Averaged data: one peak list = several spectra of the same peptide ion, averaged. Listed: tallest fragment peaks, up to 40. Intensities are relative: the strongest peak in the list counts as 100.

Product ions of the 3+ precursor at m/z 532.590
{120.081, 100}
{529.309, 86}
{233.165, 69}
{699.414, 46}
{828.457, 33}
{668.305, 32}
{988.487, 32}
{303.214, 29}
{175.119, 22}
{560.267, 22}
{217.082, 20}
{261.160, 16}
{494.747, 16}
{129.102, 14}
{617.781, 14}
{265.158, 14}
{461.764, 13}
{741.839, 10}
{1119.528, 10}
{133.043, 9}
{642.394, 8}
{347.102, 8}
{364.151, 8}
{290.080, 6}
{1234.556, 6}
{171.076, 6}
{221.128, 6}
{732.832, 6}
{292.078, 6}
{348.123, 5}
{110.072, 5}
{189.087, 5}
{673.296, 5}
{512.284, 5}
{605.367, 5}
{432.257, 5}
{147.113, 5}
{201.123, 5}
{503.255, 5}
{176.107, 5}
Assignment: LFTDMC[+57.0215]EGLPEKR
Confidence: 0.99
Alternatives: -
Elemental formula: C68H110N18O22S2
Theoretical neutral mass: 1594.7483 Da
Share of listed intensity explained: 90%
Cleavages seen: 12 of 12
Residues whose order the peaks leave open: none
Interpreted peaks: 120.08 [immonium F], 133.04 [immonium C(cam)], 175.12 [y1], 189.09 [int. TD-CO], 217.08 [int. TD], 233.17 [a2], 261.16 [b2], 265.16 [y4 2+], 290.08 [int. C[+57.0215]E], 292.08 [int. MC[+57.0215]], 303.21 [y2], 347.10 [int. C[+57.0215]EG], 348.12 [int. TDM], 364.15 [int. FTD], 432.26 [y3], 494.75 [y8 2+], 512.28 [y4-NH3], 529.31 [y4], 560.27 [y9 2+], 617.78 [y10 2+], 642.39 [y5], 668.31 [y11 2+], 699.41 [y6], 732.83 [y12-H2O 2+], 741.84 [y12 2+], 828.46 [y7], 988.49 [y8], 1119.53 [y9], 1234.56 [y10]

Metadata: Source organism: Escherichia coli. Fragmentation | HCD.